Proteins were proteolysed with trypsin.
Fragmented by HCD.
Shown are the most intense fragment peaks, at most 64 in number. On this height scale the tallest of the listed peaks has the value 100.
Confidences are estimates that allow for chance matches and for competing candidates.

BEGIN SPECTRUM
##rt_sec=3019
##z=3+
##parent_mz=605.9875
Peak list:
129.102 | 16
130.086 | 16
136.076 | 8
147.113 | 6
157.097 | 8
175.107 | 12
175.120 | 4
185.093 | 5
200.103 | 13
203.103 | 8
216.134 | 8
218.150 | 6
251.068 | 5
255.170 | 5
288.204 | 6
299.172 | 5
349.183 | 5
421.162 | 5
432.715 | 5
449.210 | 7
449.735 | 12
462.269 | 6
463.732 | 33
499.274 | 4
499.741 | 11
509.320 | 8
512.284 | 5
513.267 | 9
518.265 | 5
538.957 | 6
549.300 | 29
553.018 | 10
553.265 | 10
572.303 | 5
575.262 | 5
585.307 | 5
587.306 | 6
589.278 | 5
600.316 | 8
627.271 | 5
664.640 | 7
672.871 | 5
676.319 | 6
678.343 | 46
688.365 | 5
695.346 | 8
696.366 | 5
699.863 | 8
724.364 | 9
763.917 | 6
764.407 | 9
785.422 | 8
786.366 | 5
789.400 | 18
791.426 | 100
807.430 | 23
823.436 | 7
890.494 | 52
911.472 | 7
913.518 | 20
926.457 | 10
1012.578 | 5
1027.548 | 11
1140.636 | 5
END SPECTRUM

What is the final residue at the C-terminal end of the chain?
It is arginine (R).

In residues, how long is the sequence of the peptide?
A total of 16 residues.

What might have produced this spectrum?
1. TTSKEELHVLESLSSR [99%]

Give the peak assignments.
y1 175.120 | y3 349.183 | y4 462.269 | y5 549.300 | y6 678.343 | y7 791.426 | y8 890.494 | y9 1027.548 | y10 1140.636 | y12++ 699.863 | y13++ 763.917 | y14++ 807.430 | y15+++ 572.303 | b2 203.103 | b6 676.319 | b7 789.400 | b8 926.457 | b8++ 463.732 | b9++ 513.267 | b2-H2O 185.093 | a2 175.107 | precursor-NH3+++ 600.316 | int. SK 216.134